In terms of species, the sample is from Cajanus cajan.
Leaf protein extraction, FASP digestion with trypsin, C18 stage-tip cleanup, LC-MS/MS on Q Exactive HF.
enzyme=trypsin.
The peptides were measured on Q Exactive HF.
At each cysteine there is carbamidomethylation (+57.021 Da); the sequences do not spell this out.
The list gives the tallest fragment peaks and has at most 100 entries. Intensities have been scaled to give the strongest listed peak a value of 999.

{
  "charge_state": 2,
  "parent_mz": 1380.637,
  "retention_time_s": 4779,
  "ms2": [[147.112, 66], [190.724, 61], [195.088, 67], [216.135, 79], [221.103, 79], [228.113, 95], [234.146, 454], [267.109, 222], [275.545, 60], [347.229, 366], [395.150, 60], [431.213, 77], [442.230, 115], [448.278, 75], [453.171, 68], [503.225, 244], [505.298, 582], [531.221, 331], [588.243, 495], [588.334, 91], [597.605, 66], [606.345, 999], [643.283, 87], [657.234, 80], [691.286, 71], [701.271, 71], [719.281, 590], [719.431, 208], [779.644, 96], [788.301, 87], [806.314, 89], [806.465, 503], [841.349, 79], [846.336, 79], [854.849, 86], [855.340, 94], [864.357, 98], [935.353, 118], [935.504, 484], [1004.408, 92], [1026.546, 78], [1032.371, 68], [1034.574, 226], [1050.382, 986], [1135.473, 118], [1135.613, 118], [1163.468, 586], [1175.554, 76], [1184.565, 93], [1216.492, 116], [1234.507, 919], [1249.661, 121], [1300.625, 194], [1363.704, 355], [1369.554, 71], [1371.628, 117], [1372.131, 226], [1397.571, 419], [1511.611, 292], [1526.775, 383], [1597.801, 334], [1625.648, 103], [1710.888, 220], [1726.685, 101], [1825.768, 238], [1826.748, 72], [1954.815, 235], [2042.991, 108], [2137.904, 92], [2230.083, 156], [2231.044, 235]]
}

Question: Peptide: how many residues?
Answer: Peptide length = 25 residues.

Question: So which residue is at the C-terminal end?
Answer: Lysine [K].

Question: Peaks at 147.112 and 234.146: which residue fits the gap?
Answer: The gap amounts to 87.034; the matching residue is serine (S) at residue mass 87.032.

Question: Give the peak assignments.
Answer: 606.35 is y6, 1050.38 is b9, 1234.51 is b11, 719.28 is b6, 1163.47 is b10, 505.30 is y5, 806.47 is y8, 588.24 is b5, 935.50 is y9, 234.15 is y2, 1397.57 is b12, 1526.78 is y14, 347.23 is y3, 1363.70 is y13, 1597.80 is y15, 531.22 is b4, 1511.61 is b13, 503.23 is a4, 1825.77 is b16, 1954.82 is b17, 1372.13 is precursor-17^2+, 1034.57 is y10, 267.11 is int(EH), 1710.89 is y16, 719.43 is y7, 1249.66 is y12, 1135.47 is a10, 1135.61 is y11, 935.35 is b8, 1371.63 is precursor-18^2+, 1216.49 is b11-18, 1625.65 is b14, 1726.69 is b15, 855.34 is b15-17^2+, 2137.90 is b19-17, 588.33 is y6-18, 806.31 is b7, 788.30 is b7-18, 854.85 is b15-18^2+, 216.14 is y2-18, 431.21 is int(ESIT), 1175.55 is y22-17^2+, 448.28 is y4, 691.29 is a6, 701.27 is b6-18, 1032.37 is b9-18, 195.09 is int(HG), 147.11 is y1

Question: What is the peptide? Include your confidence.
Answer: {"YTEHGMSEDLAYNNTVESITGTISK": 0.99}

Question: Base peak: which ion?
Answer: That's y6 at m/z 606.345, in other words the last 6 residues (TGTISK), charge 1+.

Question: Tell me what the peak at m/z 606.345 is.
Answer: The ion y6 accounts for m/z 606.345: the last 6 residues (TGTISK), charge 1+.